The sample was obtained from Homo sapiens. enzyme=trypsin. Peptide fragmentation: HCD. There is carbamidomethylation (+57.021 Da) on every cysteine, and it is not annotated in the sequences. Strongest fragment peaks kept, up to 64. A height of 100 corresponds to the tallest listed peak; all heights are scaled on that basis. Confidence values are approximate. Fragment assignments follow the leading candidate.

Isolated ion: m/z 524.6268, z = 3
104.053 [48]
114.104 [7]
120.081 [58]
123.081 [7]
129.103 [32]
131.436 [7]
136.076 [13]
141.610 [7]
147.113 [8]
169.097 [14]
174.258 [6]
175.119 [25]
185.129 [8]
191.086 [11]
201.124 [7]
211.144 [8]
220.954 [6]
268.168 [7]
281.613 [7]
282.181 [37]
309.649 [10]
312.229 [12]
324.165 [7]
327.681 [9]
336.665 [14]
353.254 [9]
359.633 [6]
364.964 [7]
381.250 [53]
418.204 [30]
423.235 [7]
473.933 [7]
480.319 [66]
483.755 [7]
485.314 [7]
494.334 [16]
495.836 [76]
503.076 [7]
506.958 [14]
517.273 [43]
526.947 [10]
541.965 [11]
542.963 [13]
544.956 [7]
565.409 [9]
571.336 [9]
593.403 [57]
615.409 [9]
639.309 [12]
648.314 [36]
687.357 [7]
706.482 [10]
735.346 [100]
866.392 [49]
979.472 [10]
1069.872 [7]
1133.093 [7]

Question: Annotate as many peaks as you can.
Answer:
| m/z | ion |
|---|---|
| 175.119 | y1 +R |
| 418.204 | y3 +NE |
| 517.273 | y4 +V |
| 648.314 | y5 +M |
| 735.346 | y6 +S |
| 866.392 | y7 +M |
| 979.472 | y8 +L |
| 169.097 | b2 +PA |
| 282.181 | b3 +I |
| 381.250 | b4 +V |
| 480.319 | b5 +V |
| 593.403 | b6 +L |
| 706.482 | b7 +L |
| 353.254 | a4 |
| 565.409 | a6 |
| 185.129 | int AI |
| 312.229 | int IVV |
| 104.053 | M immonium |

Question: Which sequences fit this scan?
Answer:
#1 PAIVVLLMSMVNER: 0.99

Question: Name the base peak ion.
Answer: The peak at m/z 735.346 is assigned to y6, which represents the last 6 residues (SMVNER), charge 1+.

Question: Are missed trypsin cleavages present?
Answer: No, none.

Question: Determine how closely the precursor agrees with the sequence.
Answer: Error +0.7 ppm vs. calculated m/z 524.6264.